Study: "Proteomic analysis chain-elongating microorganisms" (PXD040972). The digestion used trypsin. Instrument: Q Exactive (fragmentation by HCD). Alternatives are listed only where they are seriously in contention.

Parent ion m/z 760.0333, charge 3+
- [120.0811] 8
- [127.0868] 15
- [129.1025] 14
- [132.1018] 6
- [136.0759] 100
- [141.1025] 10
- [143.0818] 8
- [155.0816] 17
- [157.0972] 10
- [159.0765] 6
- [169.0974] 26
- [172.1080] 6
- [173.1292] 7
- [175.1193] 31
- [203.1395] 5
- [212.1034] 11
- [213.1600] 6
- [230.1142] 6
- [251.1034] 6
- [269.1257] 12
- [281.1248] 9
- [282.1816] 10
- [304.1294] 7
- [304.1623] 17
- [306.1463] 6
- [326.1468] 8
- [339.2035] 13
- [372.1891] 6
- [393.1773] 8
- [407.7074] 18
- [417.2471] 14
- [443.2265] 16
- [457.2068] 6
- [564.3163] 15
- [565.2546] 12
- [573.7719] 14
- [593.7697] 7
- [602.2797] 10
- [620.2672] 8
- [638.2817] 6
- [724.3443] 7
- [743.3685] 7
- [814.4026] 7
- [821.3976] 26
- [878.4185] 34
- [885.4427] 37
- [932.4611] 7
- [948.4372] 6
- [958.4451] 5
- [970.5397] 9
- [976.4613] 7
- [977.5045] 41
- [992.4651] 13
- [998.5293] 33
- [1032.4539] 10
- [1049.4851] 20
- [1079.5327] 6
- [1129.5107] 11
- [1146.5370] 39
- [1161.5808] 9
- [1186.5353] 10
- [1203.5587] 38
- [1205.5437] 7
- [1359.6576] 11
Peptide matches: {"AAYSSGTPAIGVGPGNGPC(cam)FIER": 0.99}
Intensity explained: 70%; Bond coverage: 16 of 22; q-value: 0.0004; Order taken from the database: S5-T7, P8-I10, G11-V12
Annotated peaks:
120.0811  immonium F
127.0868  int GP-CO
129.1025  int GV-CO
136.0759  immonium Y
141.1025  int PA-CO
143.0818  b2
155.0816  int GP
157.0972  int GV
159.0765  int GT
169.0974  int PA
175.1193  y1
212.1034  int GPG
251.1034  int YS
269.1257  int PGN
282.1816  int PAI
304.1623  y2
306.1463  b3
326.1468  int GPGN
339.2035  int PAIG
393.1773  b4
417.2471  y3
564.3163  y4
565.2546  y10-NH3++
573.7719  y10++
593.7697  y11-NH3++
602.2797  y11++
620.2672  b7-H2O
638.2817  b7
724.3443  y5
821.3976  y6
878.4185  y7
992.4651  y8
1032.4539  y9-NH3
1049.4851  y9
1129.5107  y10-NH3
1146.5370  y10
1186.5353  y11-NH3
1203.5587  y11
1359.6576  y13